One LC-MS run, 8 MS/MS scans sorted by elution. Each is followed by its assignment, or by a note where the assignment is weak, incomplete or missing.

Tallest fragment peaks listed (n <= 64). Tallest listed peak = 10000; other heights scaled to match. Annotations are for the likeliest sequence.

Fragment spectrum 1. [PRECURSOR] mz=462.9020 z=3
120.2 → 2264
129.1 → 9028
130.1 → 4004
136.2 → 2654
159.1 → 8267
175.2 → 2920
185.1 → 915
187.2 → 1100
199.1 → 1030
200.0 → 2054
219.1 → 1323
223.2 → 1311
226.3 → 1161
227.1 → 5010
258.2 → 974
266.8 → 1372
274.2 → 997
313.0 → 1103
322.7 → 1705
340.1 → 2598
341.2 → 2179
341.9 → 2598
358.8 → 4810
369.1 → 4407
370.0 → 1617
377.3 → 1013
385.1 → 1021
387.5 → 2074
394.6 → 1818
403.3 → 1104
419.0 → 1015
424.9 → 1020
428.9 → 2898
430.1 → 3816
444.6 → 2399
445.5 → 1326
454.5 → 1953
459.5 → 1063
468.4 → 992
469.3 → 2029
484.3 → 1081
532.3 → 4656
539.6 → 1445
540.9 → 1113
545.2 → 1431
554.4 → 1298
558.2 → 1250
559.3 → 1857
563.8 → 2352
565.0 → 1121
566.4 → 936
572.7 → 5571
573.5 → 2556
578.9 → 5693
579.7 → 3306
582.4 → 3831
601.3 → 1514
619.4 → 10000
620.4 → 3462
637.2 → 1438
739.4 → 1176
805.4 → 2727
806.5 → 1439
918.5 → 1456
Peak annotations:
mz,ion
136.2,Y immonium
159.1,W immonium
175.2,y1
185.1,y3^2
266.8,y4^2
369.1,y3
403.3,y6^2
469.3,b4
532.3,y4
572.7,y9^2
582.4,b5
619.4,y5
620.4,y5 M+1
637.2,y10^2
805.4,y6
806.5,y6 M+1
918.5,y7
Peptide candidates:
1. (+43.01)-AKPEIWSYGHR - 85%
Theoretical neutral mass: 1385.6840 Da

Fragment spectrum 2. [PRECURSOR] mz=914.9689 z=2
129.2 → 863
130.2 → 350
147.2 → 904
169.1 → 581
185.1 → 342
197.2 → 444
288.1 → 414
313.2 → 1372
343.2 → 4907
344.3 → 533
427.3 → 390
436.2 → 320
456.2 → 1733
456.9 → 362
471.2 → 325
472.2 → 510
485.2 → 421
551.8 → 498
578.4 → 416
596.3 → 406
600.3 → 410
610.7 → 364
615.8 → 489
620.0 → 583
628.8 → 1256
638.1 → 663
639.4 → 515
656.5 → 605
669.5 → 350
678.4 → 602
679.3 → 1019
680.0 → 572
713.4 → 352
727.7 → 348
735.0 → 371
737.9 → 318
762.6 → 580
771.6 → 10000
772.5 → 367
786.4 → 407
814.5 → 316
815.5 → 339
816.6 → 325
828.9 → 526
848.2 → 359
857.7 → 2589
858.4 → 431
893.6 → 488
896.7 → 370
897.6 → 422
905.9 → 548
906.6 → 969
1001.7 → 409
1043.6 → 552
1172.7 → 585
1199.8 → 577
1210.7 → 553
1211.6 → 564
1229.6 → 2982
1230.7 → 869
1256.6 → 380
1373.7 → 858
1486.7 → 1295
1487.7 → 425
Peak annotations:
mz,ion
129.2,y1-18
147.2,y1
288.1,b3
343.2,y3
456.2,y4
472.2,b5
600.3,b6
628.8,b13-18^2
656.5,y6
679.3,y13^2
771.6,y15^2
786.4,b8
857.7,y17^2
1043.6,y10
1172.7,y11
1211.6,y12-18
1229.6,y12
1230.7,y12 M+1
1256.6,b13-18
1373.7,b14
1486.7,b15
1487.7,b15 M+1
Peptide candidates:
1. N(+0.98)GDPSKGETNTATVLPVK - 98%
Theoretical neutral mass: 1827.9214 Da

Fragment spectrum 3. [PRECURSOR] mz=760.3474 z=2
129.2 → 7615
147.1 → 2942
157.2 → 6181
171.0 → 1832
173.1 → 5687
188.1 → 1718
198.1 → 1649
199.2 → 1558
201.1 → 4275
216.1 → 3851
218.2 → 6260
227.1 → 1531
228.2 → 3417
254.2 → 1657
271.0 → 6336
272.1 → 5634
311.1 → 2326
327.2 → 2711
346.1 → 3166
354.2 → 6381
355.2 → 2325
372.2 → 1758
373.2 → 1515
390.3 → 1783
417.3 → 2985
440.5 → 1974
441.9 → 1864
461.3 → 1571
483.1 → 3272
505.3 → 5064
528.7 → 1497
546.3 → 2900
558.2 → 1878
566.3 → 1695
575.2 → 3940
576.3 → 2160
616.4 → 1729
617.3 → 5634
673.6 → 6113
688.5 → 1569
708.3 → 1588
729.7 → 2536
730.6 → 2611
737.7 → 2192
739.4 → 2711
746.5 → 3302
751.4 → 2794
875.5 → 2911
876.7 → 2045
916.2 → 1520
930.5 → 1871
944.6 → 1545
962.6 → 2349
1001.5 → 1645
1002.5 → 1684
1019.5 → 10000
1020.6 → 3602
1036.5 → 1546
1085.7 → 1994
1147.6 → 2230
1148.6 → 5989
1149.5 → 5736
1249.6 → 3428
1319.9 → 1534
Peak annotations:
mz,ion
129.2,a1 or y1-18
147.1,y1
157.2,b1
218.2,y2
254.2,b2-17
346.1,y4
354.2,b3-18
372.2,b3
417.3,y5
546.3,y6
558.2,b5
575.2,y12^2
617.3,y7
746.5,y8
751.4,precursor-18^2
875.5,y9
876.7,y9 M+1
962.6,y10
1001.5,y11-18
1002.5,y11-17
1019.5,y11
1020.6,y11 M+1
1148.6,y12
1249.6,y13
Peptide candidates:
1. (+43.01)-INTEGSEEAEAGAAK - 90%
Theoretical neutral mass: 1518.6798 Da

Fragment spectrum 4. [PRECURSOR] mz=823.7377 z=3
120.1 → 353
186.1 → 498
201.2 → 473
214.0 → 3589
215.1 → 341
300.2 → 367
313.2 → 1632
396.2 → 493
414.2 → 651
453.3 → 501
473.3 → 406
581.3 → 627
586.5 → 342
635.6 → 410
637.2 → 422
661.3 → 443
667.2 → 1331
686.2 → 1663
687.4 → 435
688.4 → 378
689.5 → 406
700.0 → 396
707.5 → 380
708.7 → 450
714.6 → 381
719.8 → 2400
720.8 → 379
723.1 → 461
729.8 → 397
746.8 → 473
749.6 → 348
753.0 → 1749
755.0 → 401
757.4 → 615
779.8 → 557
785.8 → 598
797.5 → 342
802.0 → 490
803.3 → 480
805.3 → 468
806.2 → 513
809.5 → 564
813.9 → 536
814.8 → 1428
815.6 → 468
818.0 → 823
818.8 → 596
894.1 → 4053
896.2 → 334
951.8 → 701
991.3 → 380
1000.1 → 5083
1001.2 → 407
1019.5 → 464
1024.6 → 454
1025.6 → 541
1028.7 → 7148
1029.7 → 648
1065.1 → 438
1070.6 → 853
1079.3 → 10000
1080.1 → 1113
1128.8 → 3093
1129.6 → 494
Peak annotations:
mz,ion
186.1,a2
214.0,b2
313.2,b3
396.2,b4-18
414.2,b4
586.5,y6
667.2,y19^3
686.2,y20^3
719.8,y21^3
753.0,y22^3
757.4,y14^2
894.1,y17^2
1000.1,y19^2
1024.6,y10
1028.7,y20^2
1079.3,y21^2
1128.8,y22^2
Peptide candidates:
1. (+43.01)-AVVTGPDGSERPVHMGSYGIGPSR - 40%

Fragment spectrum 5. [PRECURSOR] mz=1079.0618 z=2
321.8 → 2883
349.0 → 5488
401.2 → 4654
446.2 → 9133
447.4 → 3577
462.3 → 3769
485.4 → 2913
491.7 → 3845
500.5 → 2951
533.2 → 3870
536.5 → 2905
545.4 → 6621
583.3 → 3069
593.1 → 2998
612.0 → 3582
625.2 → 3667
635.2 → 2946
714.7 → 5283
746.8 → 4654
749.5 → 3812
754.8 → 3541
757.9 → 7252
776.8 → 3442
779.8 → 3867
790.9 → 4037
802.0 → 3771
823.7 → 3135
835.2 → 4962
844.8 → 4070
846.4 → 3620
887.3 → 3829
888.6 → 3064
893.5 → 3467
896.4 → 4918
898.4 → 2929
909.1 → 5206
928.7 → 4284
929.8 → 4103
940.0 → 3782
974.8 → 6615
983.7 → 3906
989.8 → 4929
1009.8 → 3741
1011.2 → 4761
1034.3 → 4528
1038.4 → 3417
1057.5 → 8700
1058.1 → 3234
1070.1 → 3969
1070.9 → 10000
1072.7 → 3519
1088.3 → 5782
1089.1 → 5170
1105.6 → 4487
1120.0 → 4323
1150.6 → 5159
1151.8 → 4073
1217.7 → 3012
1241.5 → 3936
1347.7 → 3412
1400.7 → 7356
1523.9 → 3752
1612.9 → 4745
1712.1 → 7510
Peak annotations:
mz,ion
349.0,b3 or y3
446.2,y4
462.3,b4
533.2,b5
545.4,y5
635.2,b12-18^2
1070.1,precursor-18^2
1400.7,b13
1523.9,y14
1612.9,b15
Peptide candidates:
1. (+43.01)-AYAIATPERSPSLPDVPTTK - 35%

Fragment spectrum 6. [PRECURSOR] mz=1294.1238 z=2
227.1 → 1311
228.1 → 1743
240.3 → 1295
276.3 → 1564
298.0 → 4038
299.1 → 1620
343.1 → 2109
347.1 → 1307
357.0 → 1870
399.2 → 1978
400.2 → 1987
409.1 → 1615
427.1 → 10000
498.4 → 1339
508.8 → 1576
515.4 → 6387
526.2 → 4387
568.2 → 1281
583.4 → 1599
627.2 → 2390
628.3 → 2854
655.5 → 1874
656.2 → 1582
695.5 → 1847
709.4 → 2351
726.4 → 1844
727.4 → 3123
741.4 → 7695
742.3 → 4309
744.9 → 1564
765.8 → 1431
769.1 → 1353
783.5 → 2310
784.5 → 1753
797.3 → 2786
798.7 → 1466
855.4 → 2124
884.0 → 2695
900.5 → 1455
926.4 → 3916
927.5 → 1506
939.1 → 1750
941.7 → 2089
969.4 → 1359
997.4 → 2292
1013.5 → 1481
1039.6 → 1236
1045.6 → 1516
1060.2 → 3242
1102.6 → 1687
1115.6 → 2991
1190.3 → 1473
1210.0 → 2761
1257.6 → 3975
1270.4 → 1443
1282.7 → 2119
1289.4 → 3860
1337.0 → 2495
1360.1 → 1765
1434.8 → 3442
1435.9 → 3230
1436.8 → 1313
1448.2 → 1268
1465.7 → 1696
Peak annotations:
mz,ion
228.1,b2
276.3,y2
347.1,y3
357.0,b3
498.4,y5-17
515.4,y5
583.4,b5
741.4,y7
742.3,y7 M+1
783.5,b7
941.7,y9
1434.8,y14
1435.9,y14 M+1
Peptide candidates:
1. (+43.01)-IAEPEAEVEAAPEPVAAEPEPAAEK - 35%

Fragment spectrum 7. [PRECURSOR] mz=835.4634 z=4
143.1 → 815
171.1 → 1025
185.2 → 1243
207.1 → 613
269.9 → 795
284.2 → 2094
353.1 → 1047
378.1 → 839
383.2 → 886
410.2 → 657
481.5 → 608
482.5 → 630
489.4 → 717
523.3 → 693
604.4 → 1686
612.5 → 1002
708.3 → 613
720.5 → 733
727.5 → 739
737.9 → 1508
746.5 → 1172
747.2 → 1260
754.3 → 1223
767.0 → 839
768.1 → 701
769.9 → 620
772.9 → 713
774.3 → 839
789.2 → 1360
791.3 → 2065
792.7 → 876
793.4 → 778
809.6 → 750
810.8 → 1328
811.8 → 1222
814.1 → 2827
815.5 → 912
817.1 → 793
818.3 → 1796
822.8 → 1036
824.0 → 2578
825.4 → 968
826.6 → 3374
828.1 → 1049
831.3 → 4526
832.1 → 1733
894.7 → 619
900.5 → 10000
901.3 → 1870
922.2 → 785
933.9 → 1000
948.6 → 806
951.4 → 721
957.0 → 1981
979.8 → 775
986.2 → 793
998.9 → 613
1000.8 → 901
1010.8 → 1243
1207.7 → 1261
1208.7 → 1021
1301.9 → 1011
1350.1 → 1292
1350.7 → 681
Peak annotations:
mz,ion
171.1,b2
284.2,b3
383.2,b4
489.4,y4-18
523.3,b6-18
604.4,y5-18 or y10^2
612.5,a7
754.3,y20^3 or y13^2
900.5,y24^3
957.0,y26^3
1207.7,y10
1208.7,y10 M+1
1350.1,y24^2 or b26-18^2
Peptide candidates:
1. AVLVSAVPPLMLKTEANPEGLPIEVFDGFRK via the M+1 peak - 70%

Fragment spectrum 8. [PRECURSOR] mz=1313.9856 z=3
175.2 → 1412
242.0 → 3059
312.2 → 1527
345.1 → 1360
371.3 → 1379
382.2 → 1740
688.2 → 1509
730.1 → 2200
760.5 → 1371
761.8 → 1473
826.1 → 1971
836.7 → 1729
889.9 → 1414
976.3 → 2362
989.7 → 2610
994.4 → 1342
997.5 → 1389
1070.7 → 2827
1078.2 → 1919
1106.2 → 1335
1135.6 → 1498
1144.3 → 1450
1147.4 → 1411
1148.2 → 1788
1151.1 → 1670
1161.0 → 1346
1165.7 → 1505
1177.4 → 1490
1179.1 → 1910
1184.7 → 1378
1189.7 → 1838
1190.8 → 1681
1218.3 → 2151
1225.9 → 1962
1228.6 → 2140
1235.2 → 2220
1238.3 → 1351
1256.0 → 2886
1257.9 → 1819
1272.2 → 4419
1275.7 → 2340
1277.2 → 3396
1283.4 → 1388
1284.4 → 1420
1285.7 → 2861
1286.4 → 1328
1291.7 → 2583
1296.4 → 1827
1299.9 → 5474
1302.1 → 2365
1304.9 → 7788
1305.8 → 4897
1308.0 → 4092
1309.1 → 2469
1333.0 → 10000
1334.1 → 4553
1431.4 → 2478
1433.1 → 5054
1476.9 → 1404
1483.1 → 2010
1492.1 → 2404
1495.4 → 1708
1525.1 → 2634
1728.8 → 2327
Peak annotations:
mz,ion
175.2,y1
371.3,b4
760.5,b7
761.8,y13^2
826.1,y14^2
1218.3,b32^3
1256.0,b33^3
1275.7,b12
1284.4,y21^2
1308.0,precursor-18^3
1333.0,y22^2
1433.1,y24^2
1728.8,y29^2
Peptide candidates:
1. ELGALYIDTVAEPWTGFYFDKDLSQADRTNYALR via the M+1 peak - 70%

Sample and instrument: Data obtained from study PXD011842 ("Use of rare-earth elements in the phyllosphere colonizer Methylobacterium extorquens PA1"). Origin (species): Methylorubrum extorquens PA1. The sample: strain: PA1; material: bacterial cells; setting: in planta (Arabidopsis thaliana phyllosphere). Digestion of the proteins employed trypsin. The peptide ions were fragmented by HCD; the mass spectrometer was Orbitrap Fusion. Low-resolution MS/MS; allow 0.5 m/z on fragment masses.